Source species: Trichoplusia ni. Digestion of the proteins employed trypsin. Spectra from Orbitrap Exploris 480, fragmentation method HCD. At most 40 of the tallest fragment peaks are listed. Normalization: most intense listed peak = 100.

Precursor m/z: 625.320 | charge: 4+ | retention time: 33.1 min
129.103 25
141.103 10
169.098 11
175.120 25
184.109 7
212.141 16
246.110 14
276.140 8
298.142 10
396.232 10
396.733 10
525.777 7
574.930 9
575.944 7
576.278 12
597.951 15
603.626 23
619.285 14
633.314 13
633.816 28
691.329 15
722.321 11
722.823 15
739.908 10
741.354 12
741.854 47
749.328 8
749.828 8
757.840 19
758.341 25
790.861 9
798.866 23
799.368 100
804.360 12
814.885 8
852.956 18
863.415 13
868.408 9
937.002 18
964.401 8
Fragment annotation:
  175.120 y1
  852.956 y16(2+)
  937.002 y18(2+)
  739.908 y14(2+)
Candidate: EGAAPAEPAPEPARGHASTAVWVAR
Match probability: 60%
Measured neutral mass: 2497.251 Da